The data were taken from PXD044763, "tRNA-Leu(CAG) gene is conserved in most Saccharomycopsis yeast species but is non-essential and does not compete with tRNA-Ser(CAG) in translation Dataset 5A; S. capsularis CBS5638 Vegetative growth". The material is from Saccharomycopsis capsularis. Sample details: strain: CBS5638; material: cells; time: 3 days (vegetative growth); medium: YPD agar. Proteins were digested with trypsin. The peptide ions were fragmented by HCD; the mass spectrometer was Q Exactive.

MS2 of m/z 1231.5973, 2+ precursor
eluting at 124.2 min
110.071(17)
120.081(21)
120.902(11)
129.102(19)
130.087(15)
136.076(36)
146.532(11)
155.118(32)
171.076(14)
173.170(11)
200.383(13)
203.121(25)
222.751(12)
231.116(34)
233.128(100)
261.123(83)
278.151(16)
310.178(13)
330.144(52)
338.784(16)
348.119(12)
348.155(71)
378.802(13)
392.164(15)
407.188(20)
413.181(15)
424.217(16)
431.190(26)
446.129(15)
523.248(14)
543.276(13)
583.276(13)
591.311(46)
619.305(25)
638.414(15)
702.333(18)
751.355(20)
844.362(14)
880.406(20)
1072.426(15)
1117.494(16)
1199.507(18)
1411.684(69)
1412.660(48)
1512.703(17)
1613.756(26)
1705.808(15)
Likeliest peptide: VMPYSTGLTTPLSSFEAQQNYK
ID confidence: good, 90%
PTMs: none | Chemical formula: C110H168N26O36S | Mass error: -1.4 ppm | Backbone bonds with an ion: 7 of 21 | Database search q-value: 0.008 | Neutral mass: 2461.180 Da
Annotated peaks:
* 348.155 = PYS internal
* 1411.684 = y(12)
* 330.144 = PYS-H2O internal
* 136.076 = imm Y
* 231.116 = b(2)
* 1613.756 = y(14)
* 619.305 = PYSTGL internal
* 203.121 = a(2)
* 120.081 = imm F
* 880.406 = y(7)
* 407.188 = y(3)-NH3
* 129.102 = y(1)-H2O
* 1512.703 = y(13)
* 424.217 = y(3)
* 392.164 = MPY internal
* 130.087 = y(1)-NH3
* 310.178 = y(2)